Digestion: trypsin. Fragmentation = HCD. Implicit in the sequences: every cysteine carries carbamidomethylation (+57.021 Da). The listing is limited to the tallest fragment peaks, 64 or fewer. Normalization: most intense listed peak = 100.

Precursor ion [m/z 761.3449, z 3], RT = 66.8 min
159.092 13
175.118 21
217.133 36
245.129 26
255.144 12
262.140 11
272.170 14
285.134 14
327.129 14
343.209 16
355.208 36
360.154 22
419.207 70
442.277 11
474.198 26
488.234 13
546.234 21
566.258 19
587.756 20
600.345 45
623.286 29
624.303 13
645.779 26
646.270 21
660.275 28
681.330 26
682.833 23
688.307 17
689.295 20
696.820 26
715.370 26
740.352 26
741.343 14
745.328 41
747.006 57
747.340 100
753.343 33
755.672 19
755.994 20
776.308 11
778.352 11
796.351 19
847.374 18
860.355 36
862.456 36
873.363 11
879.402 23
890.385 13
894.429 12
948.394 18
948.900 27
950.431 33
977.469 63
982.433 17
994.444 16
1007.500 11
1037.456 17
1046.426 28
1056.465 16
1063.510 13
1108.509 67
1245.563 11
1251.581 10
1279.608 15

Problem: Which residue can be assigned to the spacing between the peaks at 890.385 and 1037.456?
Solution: Difference 147.071, in line with phenylalanine (F) (residue mass 147.068).

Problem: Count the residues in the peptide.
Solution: 20 amino acid residues.

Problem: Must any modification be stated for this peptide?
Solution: Yes, it bears carbamylation on the N-terminus.

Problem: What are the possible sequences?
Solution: {"(carb)-KSKGESDDFHMDFDSAVAPR": "99%"}

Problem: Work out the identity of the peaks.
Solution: 175.118: y1, 272.170: y2, 343.209: y3, 442.277: y4, 600.345: y6, 715.370: y7, 977.469: y9, 1108.509: y10, 1245.563: y11, 623.286: y11 2+, 696.820: y12 2+, 948.394: y17 2+, 890.385: b8, 1037.456: b9, 587.756: b10 2+, 255.144: y2-NH3, 688.307: y12-NH3 2+, 745.328: y13-H2O 2+, 873.363: b8-NH3, 755.672: precursor-NH3 3+, 948.900: y17 2+ isotope

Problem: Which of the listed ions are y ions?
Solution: y1, y2, y3, y4, y6, y7, y9, y10, y11, y12 and y17.